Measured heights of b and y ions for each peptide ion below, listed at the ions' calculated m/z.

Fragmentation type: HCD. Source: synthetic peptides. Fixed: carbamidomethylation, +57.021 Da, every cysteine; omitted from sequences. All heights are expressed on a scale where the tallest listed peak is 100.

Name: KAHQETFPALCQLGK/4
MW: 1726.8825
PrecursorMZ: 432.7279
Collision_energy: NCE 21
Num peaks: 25
147.113 2 y1+
204.134 8 y2+
303.157 13 y5++
313.828 4 b8+++
317.218 9 y3+
337.198 1 b3+
348.177 2 b6++
359.699 11 y6++
375.201 2 b10+++
421.711 59 b7++
428.545 1 b11+++
443.744 2 y8++
445.277 13 y4+
470.238 29 b8++
471.231 5 b12+++
505.756 100 b9++
562.298 16 b10++
605.308 63 y5+
642.314 2 b11++
695.347 2 b6+
706.343 3 b12++
718.392 25 y6+
789.429 2 y7+
842.416 8 b7+
1010.505 3 b9+

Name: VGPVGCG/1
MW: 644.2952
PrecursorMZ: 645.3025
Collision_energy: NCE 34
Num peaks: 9
236.070 24 y2+
254.150 99 b3+
293.091 40 y3+
353.218 24 b4+
392.160 9 y4+
410.240 17 b5+
489.213 100 y5+
546.234 49 y6+
570.270 10 b6+

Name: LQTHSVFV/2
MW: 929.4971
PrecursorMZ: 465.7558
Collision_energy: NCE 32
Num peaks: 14
118.086 82 y1+
240.632 3 b4++
242.150 22 b2+
265.155 100 y2+
284.148 17 b5++
333.682 5 b6++
343.198 4 b3+
480.257 24 b4+
567.289 71 b5+
588.314 8 y5+
666.357 70 b6+
689.362 14 y6+
813.425 29 b7+
817.420 5 y7+

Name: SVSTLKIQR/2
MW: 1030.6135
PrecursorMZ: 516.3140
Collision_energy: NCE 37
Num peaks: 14
175.119 24 y1+
187.108 31 b2+
272.682 4 y4++
274.140 4 b3+
303.178 15 y2+
329.224 7 y5++
379.748 8 y6++
416.262 27 y3+
423.264 20 y7++
472.798 3 y8++
544.357 43 y4+
657.441 31 y5+
758.488 23 y6+
845.520 100 y7+

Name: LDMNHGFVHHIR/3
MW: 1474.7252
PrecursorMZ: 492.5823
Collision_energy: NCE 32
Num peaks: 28
175.119 34 y1+
213.135 24 y3++
229.118 33 b2+
281.664 33 y4++
288.203 28 y2+
331.198 6 y5++
360.159 3 b3+
404.732 4 y6++
425.262 86 y3+
433.243 32 y7++
501.773 89 y8++
526.243 2 b9++
558.794 38 y9++
562.321 60 y4+
594.772 3 b10++
611.261 4 b5+
624.314 48 y10++
661.389 24 y5+
668.282 4 b6+
681.828 100 y11++
808.458 18 y6+
815.350 9 b7+
865.479 56 y7+
914.419 8 b8+
1002.538 7 y8+
1051.478 2 b9+
1116.581 2 y9+
1188.537 2 b10+

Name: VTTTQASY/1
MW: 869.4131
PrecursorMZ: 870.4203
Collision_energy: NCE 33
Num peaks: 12
182.081 19 y1+
201.123 100 b2+
269.113 35 y2+
302.171 53 b3+
340.150 10 y3+
403.219 12 b4+
468.209 27 y4+
531.277 25 b5+
569.257 8 y5+
602.314 42 b6+
670.304 6 y6+
689.346 8 b7+

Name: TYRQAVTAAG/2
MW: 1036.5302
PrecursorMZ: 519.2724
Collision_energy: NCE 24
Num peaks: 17
147.076 49 y2+
218.114 18 y3+
265.118 2 b2+
310.661 1 b5++
319.161 19 y4+
360.195 5 b6++
410.719 31 b7++
418.230 7 y5+
421.219 3 b3+
446.238 100 b8++
481.756 53 b9++
549.278 2 b4+
620.315 11 b5+
719.383 51 b6+
773.426 4 y8+
820.431 34 b7+
891.468 64 b8+

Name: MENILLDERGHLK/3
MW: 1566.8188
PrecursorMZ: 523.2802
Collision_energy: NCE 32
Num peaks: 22
147.113 25 y1+
260.197 18 y2+
261.090 49 b2+
305.693 2 y5++
370.214 45 y6++
375.133 30 b3+
427.728 7 y7++
454.277 5 y4+
484.270 24 y8++
488.217 5 b4+
540.812 82 y9++
597.354 33 y10++
601.301 2 b5+
610.378 6 y5+
654.375 100 y11++
718.896 73 y12++
739.421 24 y6+
829.412 2 b7+
854.448 32 y7+
967.532 39 y8+
1080.616 37 y9+
1193.700 2 y10+

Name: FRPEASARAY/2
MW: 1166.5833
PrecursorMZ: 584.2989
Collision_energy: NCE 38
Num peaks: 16
182.081 19 y1+
253.118 6 y2+
304.177 29 b2+
432.714 12 y8++
458.243 18 b8++
480.257 3 y4+
493.762 2 b9++
510.765 3 y9++
530.272 8 b4+
567.289 7 y5+
601.309 7 b5+
638.326 28 y6+
688.341 8 b6+
759.378 9 b7+
767.368 14 y7+
864.421 100 y8+

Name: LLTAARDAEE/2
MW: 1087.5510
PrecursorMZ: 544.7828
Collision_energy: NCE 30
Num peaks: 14
148.060 20 y1+
227.175 30 b2+
277.103 1 y2+
328.223 5 b3+
431.699 2 y8++
619.268 4 y5+
626.398 1 b6+
690.305 14 y6+
741.425 1 b7+
761.342 22 y7+
812.462 5 b8+
862.390 100 y8+
941.505 8 b9+
975.474 9 y9+